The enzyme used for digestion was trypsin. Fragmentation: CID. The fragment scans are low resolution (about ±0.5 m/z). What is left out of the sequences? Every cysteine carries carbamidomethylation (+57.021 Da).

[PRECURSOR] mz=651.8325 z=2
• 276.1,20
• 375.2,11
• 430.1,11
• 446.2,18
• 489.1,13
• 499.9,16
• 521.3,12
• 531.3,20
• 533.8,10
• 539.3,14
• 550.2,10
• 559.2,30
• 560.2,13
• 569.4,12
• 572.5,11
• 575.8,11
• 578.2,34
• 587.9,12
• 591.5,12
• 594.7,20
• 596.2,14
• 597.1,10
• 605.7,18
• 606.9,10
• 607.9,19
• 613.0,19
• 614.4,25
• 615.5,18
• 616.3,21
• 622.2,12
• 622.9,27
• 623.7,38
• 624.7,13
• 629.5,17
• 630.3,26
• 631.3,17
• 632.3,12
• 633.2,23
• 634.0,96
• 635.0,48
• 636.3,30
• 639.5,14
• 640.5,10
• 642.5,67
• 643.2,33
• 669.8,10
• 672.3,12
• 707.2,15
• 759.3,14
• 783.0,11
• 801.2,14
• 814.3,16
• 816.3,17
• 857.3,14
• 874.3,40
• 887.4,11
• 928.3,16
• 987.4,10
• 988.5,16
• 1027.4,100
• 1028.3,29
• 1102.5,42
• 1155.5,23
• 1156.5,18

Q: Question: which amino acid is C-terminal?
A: E, that is, glutamate.

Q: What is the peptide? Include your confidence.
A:
1. [-17.0265]-QLLEEAFGGVKE	highly likely

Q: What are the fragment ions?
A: 276.1 -> y2 | 375.2 -> y3 | 489.1 -> y5 | 578.2 -> b5-H2O or b11++ | 596.2 -> b5 | 636.3 -> y6 | 642.5 -> parent-H2O++ | 707.2 -> y7 | 814.3 -> b7 | 928.3 -> b9 | 1027.4 -> b10 | 1028.3 -> b10 13C | 1155.5 -> b11 | 1156.5 -> b11 13C